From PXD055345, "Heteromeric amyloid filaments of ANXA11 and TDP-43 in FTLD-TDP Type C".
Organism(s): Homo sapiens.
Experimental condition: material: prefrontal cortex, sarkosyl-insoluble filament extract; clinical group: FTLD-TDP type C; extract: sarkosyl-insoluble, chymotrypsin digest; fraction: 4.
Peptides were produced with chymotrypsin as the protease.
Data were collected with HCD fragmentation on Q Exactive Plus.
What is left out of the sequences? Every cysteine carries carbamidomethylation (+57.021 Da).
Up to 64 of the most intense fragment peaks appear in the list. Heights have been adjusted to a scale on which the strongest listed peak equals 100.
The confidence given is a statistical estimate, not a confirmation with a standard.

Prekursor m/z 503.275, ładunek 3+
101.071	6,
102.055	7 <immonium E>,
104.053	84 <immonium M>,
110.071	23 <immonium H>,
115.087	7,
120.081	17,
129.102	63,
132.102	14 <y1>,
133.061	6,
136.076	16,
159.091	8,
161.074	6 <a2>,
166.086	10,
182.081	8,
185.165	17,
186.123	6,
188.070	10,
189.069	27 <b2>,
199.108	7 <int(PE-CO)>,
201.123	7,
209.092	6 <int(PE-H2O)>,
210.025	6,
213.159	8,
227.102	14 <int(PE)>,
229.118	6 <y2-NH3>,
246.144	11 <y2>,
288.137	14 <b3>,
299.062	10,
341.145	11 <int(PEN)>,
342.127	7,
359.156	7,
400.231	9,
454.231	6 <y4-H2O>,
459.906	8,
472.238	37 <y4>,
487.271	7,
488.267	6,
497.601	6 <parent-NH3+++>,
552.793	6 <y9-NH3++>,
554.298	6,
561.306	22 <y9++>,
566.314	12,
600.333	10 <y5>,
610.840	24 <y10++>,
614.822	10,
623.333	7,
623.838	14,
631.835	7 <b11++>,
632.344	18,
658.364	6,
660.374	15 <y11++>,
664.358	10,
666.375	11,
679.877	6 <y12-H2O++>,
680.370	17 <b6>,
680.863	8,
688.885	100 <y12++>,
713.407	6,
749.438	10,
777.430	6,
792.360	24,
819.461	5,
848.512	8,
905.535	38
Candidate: MGVVHRDLKPENL
Probability correct: 99%
Could also be: none close
Elemental formula: C65H110N20O19S
Explained intensity: 52%
Backbone bonds with an ion: 9 of 12
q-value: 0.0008
Neutral mass: 1506.803 Da
Specificity: one end was not made by the enzyme
Residues the ladder does not order: H5-R6, D7-L8, P10-E11